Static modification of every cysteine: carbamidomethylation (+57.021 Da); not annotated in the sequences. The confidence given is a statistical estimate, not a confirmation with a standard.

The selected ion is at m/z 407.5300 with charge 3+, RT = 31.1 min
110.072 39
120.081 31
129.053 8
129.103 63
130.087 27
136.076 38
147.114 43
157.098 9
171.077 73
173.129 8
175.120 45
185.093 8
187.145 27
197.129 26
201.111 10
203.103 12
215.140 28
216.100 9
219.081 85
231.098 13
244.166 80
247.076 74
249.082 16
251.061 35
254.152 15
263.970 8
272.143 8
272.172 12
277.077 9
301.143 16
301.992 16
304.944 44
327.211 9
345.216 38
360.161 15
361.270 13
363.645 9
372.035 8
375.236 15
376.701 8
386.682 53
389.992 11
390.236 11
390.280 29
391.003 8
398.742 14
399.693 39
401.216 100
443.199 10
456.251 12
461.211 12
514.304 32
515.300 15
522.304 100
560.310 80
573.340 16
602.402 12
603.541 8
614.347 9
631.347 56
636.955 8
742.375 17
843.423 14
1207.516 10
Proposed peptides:
* DMITEASQTPK	0.90
Calculated monoisotopic mass: 1219.5755 Da
Error: -6.0 ppm
Matched intensity: 37%
Source protein: Large ribosomal subunit protein mL62 (MRPL58, Q14197)
Position in protein: 156-166
Interpreted peaks: y1 = 147.114; y2 = 244.166; y3 = 345.216; y5 = 560.310; y6 = 631.347; b2 = 247.076; b3 = 360.161; b4 = 461.211; y1-H2O = 129.103; y1-NH3 = 130.087; y3-H2O = 327.211; y4-NH3 = 456.251; y5-NH3²⁺ = 272.143; y7-H2O = 742.375; y8-H2O = 843.423; b4-H2O = 443.199; a2 = 219.081

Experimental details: The sample was sourced from Homo sapiens. Cleaved with trypsin. The method of fragmentation was HCD.